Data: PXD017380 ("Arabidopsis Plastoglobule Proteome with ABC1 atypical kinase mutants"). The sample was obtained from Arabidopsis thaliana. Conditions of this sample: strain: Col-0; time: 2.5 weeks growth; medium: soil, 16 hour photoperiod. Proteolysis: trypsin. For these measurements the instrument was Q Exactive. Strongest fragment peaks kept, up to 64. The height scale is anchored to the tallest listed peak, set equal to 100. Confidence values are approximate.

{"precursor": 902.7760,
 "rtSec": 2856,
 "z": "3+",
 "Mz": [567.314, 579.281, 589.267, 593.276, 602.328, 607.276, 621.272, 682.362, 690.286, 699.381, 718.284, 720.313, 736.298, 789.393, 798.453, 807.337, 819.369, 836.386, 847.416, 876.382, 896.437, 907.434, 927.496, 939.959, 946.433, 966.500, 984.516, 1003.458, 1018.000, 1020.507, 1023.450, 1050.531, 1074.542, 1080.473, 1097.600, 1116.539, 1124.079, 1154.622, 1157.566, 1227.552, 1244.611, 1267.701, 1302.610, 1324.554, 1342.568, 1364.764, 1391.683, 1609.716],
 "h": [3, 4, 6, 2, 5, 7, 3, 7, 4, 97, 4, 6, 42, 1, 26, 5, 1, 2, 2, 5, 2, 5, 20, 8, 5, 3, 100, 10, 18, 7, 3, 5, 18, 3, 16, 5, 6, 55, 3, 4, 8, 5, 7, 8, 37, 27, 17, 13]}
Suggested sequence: YLDGSAPGDFGFDPLGLGEVPANLER
ID confidence: 99%
Modified residues: none
Elemental formula: C122H180N30O40
Calculated mass: 2705.2973 Da
Explained intensity: 71%
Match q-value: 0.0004
Specificity: one end was not made by the enzyme
Marked peaks: int. PLGLGE = 567.314 | a(6) = 579.281 | b(6)-H2O = 589.267 | y(5) = 602.328 | b(6) = 607.276 | int. PGDFGF = 621.272 | y(6)-NH3 = 682.362 | y(6) = 699.381 | y(7) = 798.453 | b(9) = 876.382 | y(8) = 927.496 | y(9)-H2O = 966.500 | y(9) = 984.516 | b(10) = 1023.450 | y(20)^2 = 1050.531 | b(11) = 1080.473 | y(10) = 1097.600 | y(11) = 1154.622 | b(12) = 1227.552 | y(12) = 1267.701 | b(13)-H2O = 1324.554 | b(13) = 1342.568 | y(13) = 1364.764 | b(16) = 1609.716